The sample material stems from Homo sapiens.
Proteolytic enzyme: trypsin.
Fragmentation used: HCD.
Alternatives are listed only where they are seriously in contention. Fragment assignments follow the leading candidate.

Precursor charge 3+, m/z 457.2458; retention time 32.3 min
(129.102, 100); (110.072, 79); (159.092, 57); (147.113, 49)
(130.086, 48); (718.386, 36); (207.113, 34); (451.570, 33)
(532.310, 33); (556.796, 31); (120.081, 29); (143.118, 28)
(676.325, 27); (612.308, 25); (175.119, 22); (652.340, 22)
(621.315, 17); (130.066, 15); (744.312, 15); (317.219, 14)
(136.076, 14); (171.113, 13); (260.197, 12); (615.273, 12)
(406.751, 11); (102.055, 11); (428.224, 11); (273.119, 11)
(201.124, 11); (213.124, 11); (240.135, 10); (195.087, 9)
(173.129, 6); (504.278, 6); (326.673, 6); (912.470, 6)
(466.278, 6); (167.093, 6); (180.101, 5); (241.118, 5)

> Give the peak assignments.
- y1, 147.113
- y2, 260.197
- y3, 317.219
- y5, 532.310
- y6, 718.386
- y7(2+), 428.224
- y8, 912.470
- y10(2+), 556.796
- y11(2+), 621.315
- b6, 652.340
- b6(2+), 326.673
- b11(2+), 612.308
- y1-H2O, 129.102
- y1-NH3, 130.086
- y9-H2O(2+), 504.278
- b2-H2O, 240.135
- b2-NH3, 241.118
- prec-NH3(3+), 451.570
- internal LG-CO, 143.118
- internal GH-CO, 167.093
- internal LG, 171.113
- internal SL-CO, 173.129
- internal GH, 195.087
- internal SL, 201.124
- internal SQG, 273.119
- E immonium, 102.055
- H immonium, 110.072
- W immonium, 159.092

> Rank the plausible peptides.
KESLGHWSQGLK
Probability: 99%
Other possibilities: none